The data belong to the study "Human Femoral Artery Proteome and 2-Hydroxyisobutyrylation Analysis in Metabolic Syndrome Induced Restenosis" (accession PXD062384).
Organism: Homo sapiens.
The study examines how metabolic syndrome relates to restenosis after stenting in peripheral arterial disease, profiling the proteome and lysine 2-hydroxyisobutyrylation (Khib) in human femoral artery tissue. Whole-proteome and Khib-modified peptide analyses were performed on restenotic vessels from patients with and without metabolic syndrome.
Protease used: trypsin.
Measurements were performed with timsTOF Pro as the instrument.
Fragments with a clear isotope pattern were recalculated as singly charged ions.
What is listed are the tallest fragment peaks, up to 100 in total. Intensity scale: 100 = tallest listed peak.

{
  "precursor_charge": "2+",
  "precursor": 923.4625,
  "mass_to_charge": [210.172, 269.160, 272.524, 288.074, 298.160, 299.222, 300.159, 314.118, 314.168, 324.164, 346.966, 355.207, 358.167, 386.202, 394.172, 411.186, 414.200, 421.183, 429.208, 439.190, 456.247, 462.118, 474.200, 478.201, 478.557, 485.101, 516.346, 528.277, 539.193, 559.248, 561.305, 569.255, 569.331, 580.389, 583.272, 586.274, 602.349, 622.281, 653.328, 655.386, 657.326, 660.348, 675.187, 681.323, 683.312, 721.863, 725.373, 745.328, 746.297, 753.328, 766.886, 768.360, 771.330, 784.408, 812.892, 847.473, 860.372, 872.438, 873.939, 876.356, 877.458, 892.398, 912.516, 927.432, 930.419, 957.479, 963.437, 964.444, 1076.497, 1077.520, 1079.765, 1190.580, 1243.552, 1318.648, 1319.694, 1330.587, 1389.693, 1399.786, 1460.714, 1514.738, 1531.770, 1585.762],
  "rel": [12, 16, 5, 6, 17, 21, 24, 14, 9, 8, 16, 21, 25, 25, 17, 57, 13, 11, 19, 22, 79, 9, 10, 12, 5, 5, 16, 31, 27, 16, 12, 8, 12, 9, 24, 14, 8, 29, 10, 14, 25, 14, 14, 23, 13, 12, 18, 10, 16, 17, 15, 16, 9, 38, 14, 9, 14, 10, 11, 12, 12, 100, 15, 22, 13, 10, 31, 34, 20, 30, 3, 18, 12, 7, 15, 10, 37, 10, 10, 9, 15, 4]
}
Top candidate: VSQAAAELLAFC[+57.0215]ETHAK
Estimated confidence: 99%
Modifications: carbamidomethylation on C12
Chemical formula: C80H128N22O26S
Explained intensity: 27%
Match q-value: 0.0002
Organism: Homo sapiens
Residues whose order the peaks leave open: S2-Q3, C12-T14, H15-K17
Fragment annotation:
* 355.207 = y3
* 386.202 = b4
* 439.190 = int(ETHA)
* 528.277 = b6
* 657.326 = b7
* 721.863 = y13-H2O++
* 745.328 = y6
* 873.939 = y16++
* 892.398 = y7
* 963.437 = y8
* 964.444 = y8 13C
* 1318.648 = y11
* 1389.693 = y12
* 1460.714 = y13
* 1514.738 = y14-NH3
* 1531.770 = y14